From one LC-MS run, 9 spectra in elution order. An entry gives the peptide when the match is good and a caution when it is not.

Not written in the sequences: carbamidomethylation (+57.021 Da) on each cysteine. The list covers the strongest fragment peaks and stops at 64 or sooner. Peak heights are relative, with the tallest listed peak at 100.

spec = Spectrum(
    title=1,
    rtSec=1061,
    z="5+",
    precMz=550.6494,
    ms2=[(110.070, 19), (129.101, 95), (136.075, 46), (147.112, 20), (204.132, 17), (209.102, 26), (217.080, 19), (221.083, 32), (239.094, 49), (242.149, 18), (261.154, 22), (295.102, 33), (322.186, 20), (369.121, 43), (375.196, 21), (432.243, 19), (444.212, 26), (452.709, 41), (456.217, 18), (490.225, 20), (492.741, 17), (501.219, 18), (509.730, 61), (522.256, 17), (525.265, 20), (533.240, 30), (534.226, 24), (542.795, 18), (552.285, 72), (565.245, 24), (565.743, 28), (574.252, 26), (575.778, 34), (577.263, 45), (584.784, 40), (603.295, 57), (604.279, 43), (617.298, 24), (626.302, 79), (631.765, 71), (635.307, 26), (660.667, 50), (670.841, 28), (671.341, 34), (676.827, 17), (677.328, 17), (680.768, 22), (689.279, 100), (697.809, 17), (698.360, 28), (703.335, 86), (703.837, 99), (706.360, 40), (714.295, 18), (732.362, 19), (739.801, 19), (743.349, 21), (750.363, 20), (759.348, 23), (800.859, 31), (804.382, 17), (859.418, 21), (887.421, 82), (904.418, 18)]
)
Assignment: KYDEITHPPSTTDDENGDKNDNGGK as its M+2 isotope
Probability: 99%
Modified residues: none
Precursor neutral mass: 2748.211 Da (M+2 peak)
Order not shown by the fragments: K1-T6, P9-S10, G17-D18, K19-N20
Explained peaks: imm. H 110.070, y1-H2O 129.101, imm. Y 136.075, y1 147.112, y2 204.132, internal-TD 217.080, y3 261.154, y4 375.196, b7(2+) 444.212, y9(2+) 452.709, y5 490.225, b8(2+) 492.741, y10-NH3(2+) 501.219, y10(2+) 509.730, y11-H2O(2+) 565.245, y11-NH3(2+) 565.743, y11(2+) 574.252, b10-H2O(2+) 575.778, b15(3+) 577.263, b10(2+) 584.784, b11-H2O(2+) 626.302, y12(2+) 631.765, b11(2+) 635.307, b12-H2O(2+) 676.827, b12-NH3(2+) 677.328, y13-NH3(2+) 680.768, y13(2+) 689.279, y7 732.362, y14(2+) 739.801, b13(2+) 743.349, b6 750.363, b14(2+) 800.859, b7 887.421, y9 904.418

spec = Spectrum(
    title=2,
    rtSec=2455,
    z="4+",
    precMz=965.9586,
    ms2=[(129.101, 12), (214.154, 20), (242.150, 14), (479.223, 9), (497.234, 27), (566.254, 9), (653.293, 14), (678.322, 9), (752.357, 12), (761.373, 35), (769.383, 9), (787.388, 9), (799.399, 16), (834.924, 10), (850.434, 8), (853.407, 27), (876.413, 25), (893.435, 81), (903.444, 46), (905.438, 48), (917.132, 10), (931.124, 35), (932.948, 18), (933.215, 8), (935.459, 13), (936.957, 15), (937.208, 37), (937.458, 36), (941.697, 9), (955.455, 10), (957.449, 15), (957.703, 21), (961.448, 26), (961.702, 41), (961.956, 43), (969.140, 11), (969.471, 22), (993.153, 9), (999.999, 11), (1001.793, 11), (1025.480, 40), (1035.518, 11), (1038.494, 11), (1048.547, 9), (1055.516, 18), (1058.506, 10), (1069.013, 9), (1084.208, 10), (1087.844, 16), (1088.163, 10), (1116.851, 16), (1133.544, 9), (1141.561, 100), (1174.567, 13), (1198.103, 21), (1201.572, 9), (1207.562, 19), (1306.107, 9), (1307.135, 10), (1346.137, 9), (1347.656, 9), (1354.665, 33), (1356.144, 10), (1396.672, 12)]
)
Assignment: QLGNTSSVANT(+79.97)PSEIPDAHKAEQEDIIEKTESVDK
Probability: 65%
Lower-ranked matches: QLGNTSS(+79.97)VANTPSEIPDAHKAEQEDIIEKTESVDK, 10%; QLGNTS(+79.97)SVANTPSEIPDAHKAEQEDIIEKTESVDK, 5%
Precursor neutral mass: 3859.805 Da
Explained peaks (top candidate): y1-H2O 129.101, a2 214.154, b2 242.150, b5-NH3 497.234, y6 678.322, y20(3+) 761.373, b8-H2O 769.383, b8 787.388, y24(3+) 903.444, y8 935.459, b10-NH3 955.455, p-H2O(4+) 961.448, p-NH3(4+) 961.702, p-NH3(4+)+i 961.956, y17(2+) 999.999, y26(3+) 1001.793, y27(3+) 1025.480, y18(2+) 1035.518, y9 1048.547, b11-H3PO4 1055.516, y28(3+) 1058.506, y20(2+) 1141.561, y21(2+) 1198.103, y24-NH3(2+) 1346.137, y24(2+) 1354.665

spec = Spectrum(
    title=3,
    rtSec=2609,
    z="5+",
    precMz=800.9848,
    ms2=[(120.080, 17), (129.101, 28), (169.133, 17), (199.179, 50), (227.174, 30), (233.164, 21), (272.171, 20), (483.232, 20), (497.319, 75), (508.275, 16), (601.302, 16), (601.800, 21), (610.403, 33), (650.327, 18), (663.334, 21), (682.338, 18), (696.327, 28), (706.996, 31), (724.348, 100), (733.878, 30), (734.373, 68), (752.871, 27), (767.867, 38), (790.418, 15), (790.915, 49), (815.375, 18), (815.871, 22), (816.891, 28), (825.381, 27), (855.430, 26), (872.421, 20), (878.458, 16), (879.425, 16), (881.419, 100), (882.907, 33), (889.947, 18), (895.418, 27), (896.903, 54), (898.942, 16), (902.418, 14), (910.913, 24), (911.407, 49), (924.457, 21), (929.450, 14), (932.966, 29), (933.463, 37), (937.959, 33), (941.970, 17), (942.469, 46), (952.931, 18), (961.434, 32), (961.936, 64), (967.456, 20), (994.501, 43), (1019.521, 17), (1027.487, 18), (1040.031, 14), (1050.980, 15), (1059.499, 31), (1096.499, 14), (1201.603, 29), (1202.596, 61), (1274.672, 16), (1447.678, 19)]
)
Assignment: KVKLEGSEN(+0.98)SEPPALESSPVTGDNSPSEDFM(+15.99)DIPKPR
Probability: 75%
Precursor neutral mass: 3999.888 Da
Explained peaks: imm. F 120.080, y2 272.171, y12(3+) 483.232, y4 497.319, internal-PPALE 508.275, b11(2+) 601.800, y5 610.403, b12(2+) 650.327, y12(2+) 724.348, b14(2+) 734.373, y13(2+) 767.867, b15(2+) 790.915, y14-H2O(2+) 815.871, b16(2+) 855.430, b17-H2O(2+) 889.947, b17(2+) 898.942, y16(2+) 910.913, y16(2+)+i 911.407, b18-H2O(2+) 933.463, b18(2+) 942.469, y17-NH3(2+) 952.931, y17(2+) 961.434, y17(2+)+i 961.936, y8 1019.521, y19-NH3(2+) 1050.980, y19(2+) 1059.499, b11 1202.596, y12 1447.678

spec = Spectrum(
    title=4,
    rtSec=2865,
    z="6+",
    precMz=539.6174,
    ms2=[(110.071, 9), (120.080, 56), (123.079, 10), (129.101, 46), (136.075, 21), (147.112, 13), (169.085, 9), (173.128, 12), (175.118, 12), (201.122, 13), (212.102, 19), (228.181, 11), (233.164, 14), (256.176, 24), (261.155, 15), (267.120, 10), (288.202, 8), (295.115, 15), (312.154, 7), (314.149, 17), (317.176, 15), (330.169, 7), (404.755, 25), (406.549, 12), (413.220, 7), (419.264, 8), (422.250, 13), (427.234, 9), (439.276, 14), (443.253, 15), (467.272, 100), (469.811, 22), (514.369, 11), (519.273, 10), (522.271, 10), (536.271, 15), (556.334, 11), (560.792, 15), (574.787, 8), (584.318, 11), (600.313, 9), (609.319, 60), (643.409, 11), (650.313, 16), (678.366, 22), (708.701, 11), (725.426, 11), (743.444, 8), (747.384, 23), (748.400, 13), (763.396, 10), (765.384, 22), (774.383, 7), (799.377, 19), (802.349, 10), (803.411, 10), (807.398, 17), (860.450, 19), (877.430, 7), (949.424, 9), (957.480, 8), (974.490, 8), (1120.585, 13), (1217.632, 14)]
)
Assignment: RVPNPNFLGNCNIKDFKPPYIYSHVNK as its M+1 isotope
Probability: 80%
Lower-ranked matches: RVPNPNFLGN(+0.98)CNIKDFKPPYIYSHVNK, 5%; RVPNPNFLGNCN(+0.98)IKDFKPPYIYSHVNK, 5%
Precursor neutral mass: 3231.661 Da (M+1 peak)
Explained peaks (top candidate): imm. H 110.071, b2-NH3(2+) 120.080, y1-H2O 129.101, imm. Y 136.075, y1 147.112, internal-PN 212.102, a2 228.181, b2 256.176, y2 261.155, y10(3+) 406.549, b7(2+) 413.220, a4 439.276, b4 467.272, y9(2+) 560.792, y5 584.318, y10-H2O(2+) 600.313, y10(2+) 609.319, b6 678.366, y6 747.384, y19(3+) 765.384, y7 860.450, y9 1120.585, y10 1217.632

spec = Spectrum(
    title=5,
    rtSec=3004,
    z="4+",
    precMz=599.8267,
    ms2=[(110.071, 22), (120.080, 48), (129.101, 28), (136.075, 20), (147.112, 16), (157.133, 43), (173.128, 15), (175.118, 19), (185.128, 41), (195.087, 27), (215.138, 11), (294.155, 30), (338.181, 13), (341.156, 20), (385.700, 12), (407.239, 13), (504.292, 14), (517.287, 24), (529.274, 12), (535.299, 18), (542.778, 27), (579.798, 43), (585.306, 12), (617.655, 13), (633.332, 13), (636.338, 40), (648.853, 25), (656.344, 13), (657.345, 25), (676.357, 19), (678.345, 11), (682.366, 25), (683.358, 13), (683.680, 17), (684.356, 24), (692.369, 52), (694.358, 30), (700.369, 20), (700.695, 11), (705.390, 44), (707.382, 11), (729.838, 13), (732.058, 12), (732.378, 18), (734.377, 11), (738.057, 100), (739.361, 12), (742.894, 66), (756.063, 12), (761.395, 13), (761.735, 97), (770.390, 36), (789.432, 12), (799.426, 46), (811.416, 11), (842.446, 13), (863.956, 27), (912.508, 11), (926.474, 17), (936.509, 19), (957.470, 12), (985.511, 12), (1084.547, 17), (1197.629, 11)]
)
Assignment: IALQDKEITSVLSNLHESNKR as its M+1 isotope
Probability: 45%
Lower-ranked matches: IALQ(+0.98)DKEITSVLSNLHESNKR, 45%
Precursor neutral mass: 2395.278 Da (M+1 peak)
Explained peaks (top candidate): imm. H 110.071, a2 157.133, y1 175.118, b2 185.128, y6(2+) 385.700, y4 504.292, y9(2+) 542.778, y5 633.332, y11(2+) 648.853, y17(3+) 657.345, y12-H2O(2+) 683.358, y12(2+) 692.369, y13-NH3(2+) 734.377, y13(2+) 742.894, y6 770.390, y14(2+) 799.426, y15(2+) 863.956, y17(2+) 985.511, y9 1084.547, y10 1197.629

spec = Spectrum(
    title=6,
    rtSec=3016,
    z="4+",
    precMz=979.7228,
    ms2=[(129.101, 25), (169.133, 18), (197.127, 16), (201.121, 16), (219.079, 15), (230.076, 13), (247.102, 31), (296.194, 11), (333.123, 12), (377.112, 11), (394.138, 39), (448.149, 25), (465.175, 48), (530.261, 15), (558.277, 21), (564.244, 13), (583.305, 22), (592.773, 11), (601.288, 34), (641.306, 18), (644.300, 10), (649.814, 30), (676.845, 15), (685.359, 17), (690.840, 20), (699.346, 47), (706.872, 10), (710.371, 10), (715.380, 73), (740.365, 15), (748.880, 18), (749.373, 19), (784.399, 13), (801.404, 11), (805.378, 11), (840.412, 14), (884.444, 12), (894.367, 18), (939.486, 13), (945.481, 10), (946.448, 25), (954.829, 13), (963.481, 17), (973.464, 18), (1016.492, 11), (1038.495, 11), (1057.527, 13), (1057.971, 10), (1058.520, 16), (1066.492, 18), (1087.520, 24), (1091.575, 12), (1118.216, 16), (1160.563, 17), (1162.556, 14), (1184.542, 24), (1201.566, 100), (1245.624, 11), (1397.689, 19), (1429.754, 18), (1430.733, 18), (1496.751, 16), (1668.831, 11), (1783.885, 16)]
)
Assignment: LDTEVKN(+0.98)TNANPVVATDPVAAKPDNLANFSNEVAM(+15.99)NN as its M+1 isotope
Probability: 60%
Lower-ranked matches: LDTEVKN(+0.98)TNANPVVATDPVAAKPDN(+0.98)LANFSNEVAM(+15.99)NN, 15%; LDTEVKN(+0.98)TNANPVVATDPVAAKPDNLAN(+0.98)FSNEVAM(+15.99)NN, 10%
Precursor neutral mass: 3914.862 Da (M+1 peak)
Explained peaks (top candidate): internal-PV-CO 169.133, internal-PV 197.127, a2 201.121, internal-AM(+15.99) 219.079, y2-NH3 230.076, y2 247.102, internal-PVV 296.194, internal-AM(+15.99)N 333.123, y3-NH3 377.112, y3 394.138, y4-NH3 448.149, y4 465.175, b5 558.277, y5 564.244, internal-PVVATD 583.305, b11-NH3(2+) 592.773, b11(2+) 601.288, b12-NH3(2+) 641.306, b12(2+) 649.814, b13-NH3(2+) 690.840, b13(2+) 699.346, b14-NH3(2+) 740.365, b14(2+) 748.880, b15(2+) 784.399, b7 801.404, b8-H2O 884.444, y8 894.367, b9 1016.492, y20(2+) 1066.492, b10 1087.520, b11-NH3 1184.542, b11 1201.566, b13 1397.689, b14 1496.751, b16 1668.831, b17 1783.885

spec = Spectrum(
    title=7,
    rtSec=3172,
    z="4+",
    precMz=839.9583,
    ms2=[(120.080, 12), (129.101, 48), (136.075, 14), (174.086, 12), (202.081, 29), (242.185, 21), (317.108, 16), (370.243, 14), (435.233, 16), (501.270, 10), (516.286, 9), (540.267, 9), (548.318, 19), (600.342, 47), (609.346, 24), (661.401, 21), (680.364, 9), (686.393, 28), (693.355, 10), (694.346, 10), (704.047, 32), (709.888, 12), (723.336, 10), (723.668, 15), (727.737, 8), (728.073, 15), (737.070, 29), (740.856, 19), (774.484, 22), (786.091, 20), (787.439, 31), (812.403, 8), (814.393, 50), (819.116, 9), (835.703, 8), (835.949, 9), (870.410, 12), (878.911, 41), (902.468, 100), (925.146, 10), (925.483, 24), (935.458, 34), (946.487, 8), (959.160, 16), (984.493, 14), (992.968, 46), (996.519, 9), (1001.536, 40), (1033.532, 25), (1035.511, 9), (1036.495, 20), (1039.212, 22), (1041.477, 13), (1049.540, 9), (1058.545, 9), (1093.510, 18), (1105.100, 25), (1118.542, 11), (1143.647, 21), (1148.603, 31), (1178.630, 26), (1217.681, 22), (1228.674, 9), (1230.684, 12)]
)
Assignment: LKQLTPNEIKELEHLHDAVFVN(+0.98)TGLQNVR
Probability: 90%
Modified residues: deamidation on N22
Precursor neutral mass: 3355.804 Da
Order not shown by the fragments: L1-K2, L4-T5, P6-D17, G24-L25, Q26-R29
Explained peaks: imm. F 120.080, b2 242.185, b3 370.243, y9(2+) 501.270, y4 516.286, b17(3+) 680.364, y6 686.393, b18(3+) 704.047, b19(3+) 737.070, b20(3+) 786.091, y7 787.439, b21(3+) 819.116, p-NH3(4+) 835.703, p-NH3(4+)+i 835.949, y8 902.468, y24(3+) 925.146, y24(3+)+i 925.483, y26(3+) 996.519, y9 1001.536, y27(3+) 1039.212, b19(2+) 1105.100, y10 1148.603, b20(2+) 1178.630

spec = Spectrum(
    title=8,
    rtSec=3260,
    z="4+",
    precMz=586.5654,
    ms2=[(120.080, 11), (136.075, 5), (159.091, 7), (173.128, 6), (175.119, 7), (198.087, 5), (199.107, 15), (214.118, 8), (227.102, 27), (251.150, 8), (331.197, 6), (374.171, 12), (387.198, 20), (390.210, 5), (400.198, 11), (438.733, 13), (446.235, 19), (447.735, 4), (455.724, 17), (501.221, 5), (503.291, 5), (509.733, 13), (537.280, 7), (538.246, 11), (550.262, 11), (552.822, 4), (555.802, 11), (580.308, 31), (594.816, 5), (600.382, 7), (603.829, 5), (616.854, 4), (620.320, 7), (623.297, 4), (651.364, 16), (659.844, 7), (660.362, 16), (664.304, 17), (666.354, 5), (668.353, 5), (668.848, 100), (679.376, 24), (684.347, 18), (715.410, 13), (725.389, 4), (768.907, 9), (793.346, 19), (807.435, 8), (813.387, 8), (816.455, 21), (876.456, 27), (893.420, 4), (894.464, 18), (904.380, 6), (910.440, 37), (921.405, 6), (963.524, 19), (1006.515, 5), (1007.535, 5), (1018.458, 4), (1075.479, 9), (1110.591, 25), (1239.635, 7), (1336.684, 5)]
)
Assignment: IHSIEVQSLPEFFTN(+0.98)RIPSK
Probability: 99%
Modified residues: deamidation on N15
Precursor neutral mass: 2342.232 Da
Order not shown by the fragments: I1-H2, S3-E5, R16-I17, P18-K20
Explained peaks: imm. F 120.080, internal-PE-CO 199.107, internal-PE 227.102, b2 251.150, y3 331.197, internal-PEF 374.171, b8-H2O(2+) 438.733, y11(3+) 446.235, b8(2+) 447.735, y9(2+) 555.802, b5 580.308, y5 600.382, y10(2+) 620.320, y11-H2O(2+) 659.844, y11(2+) 668.848, b6 679.376, y6 715.410, y12(2+) 725.389, y13(2+) 768.907, b7 807.435, y7 816.455, b8-H2O 876.456, b8 894.464, y8 963.524, y9 1110.591, y10 1239.635, y11 1336.684

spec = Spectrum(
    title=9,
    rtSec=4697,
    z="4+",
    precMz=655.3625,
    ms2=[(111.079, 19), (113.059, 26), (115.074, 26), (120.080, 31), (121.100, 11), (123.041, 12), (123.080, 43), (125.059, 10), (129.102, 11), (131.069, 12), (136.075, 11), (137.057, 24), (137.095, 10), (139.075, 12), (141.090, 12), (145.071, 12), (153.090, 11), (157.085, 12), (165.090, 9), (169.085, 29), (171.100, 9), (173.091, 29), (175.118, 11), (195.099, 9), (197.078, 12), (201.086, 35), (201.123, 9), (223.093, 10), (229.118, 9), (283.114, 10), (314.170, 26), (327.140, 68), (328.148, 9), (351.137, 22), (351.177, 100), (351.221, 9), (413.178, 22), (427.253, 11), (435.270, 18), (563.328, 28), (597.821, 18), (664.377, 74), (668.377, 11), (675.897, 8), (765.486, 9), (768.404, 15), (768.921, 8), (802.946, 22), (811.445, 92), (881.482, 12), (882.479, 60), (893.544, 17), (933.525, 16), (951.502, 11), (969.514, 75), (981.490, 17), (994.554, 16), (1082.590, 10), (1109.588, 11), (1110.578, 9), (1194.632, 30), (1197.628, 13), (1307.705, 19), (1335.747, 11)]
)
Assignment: AELIKPIQN(+0.98)GEIIDISAFTQFLR as its M+1 isotope
Probability: 90%
Modified residues: deamidation on N9
Precursor neutral mass: 2617.421 Da (M+1 peak)
Order not shown by the fragments: A1-E2, K5-I7, N9-E11, F21-L22
Explained peaks: imm. F 120.080, a2 173.091, y1 175.118, b2 201.086, internal-IS 201.123, internal-ID 229.118, b3 314.170, b4 427.253, y3 435.270, y4 563.328, b11(2+) 597.821, y5 664.377, b7 765.486, b14(2+) 768.404, y6 811.445, y7 882.479, b8 893.544, y8-H2O 951.502, y8 969.514, y9 1082.590, b11 1194.632, y10 1197.628, b12 1307.705

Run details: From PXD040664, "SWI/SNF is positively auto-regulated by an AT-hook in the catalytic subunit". Sample source (organism): Saccharomyces cerevisiae. Sample conditions: material: purified SWI/SNF complex bound to nucleosomes; treatment: BS3 crosslinking; dose: 115 uM BS3; time: 2 h crosslinking. Cleaved with trypsin. Measured on LTQ Orbitrap Elite (HCD).